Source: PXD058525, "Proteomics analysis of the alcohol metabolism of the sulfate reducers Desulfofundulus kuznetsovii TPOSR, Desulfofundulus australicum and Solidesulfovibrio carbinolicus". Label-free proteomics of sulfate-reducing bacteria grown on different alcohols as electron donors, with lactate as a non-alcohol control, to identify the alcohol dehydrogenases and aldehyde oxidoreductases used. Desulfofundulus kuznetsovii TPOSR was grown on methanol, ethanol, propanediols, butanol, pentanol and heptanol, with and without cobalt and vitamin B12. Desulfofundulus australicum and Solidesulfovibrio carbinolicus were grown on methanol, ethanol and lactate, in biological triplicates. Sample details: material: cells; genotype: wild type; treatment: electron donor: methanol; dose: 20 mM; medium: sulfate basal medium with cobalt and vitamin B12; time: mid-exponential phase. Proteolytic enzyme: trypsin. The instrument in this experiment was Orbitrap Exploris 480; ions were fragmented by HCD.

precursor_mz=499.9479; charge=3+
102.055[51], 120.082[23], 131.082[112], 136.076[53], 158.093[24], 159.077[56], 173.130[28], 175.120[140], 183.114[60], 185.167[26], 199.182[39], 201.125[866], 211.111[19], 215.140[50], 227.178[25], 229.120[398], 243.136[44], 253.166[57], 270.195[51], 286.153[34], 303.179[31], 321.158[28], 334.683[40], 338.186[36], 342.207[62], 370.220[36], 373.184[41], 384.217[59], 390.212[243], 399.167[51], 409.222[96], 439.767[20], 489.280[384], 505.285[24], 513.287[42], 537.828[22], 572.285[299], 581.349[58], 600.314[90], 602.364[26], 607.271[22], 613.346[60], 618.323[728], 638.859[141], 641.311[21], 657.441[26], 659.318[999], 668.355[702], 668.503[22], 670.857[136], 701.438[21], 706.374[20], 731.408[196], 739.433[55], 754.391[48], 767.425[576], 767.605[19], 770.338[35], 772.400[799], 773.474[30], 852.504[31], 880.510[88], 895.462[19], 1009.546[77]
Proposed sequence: LRPWDVIEVSQR (99%)
PTMs: none; Chemical formula: C67H108N20O19; Calculated mass: 1496.8100 Da; Precursor mass error: +7.9 ppm; Explained intensity: 44%; Bonds covered: 8 of 11; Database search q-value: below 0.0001; Protein: D-alanyl-D-alanine carboxypeptidase (C3Y92_19165, A0A4P6HQ45); Position in protein: 165-176; Neutral mass: 1496.822 Da; Residues the ladder does not order: L1-R2, P3-D5
Matched peaks: [(102.06, "E immonium"), (158.09, "y1-NH3"), (175.12, "y1"), (215.14, "IE-CO internal"), (243.14, "IE internal"), (253.17, "b2-NH3"), (270.20, "b2"), (286.15, "y2-NH3"), (303.18, "y2"), (334.68, "b5++"), (373.18, "y3-NH3"), (384.22, "b6++"), (390.21, "y3"), (399.17, "PWD internal"), (489.28, "y4"), (505.29, "b8++"), (600.31, "y5-H2O"), (618.32, "y5"), (668.36, "b5"), (731.41, "y6"), (739.43, "a6"), (767.43, "b6"), (880.51, "b7"), (1009.55, "b8")]
Likely also present: DLLSYAYR, charge 2, m/z 500.76; its peaks: b2 229.12, y2 338.19, b3 342.21, y3 409.22, y4 572.29, y5 659.32, y6 772.40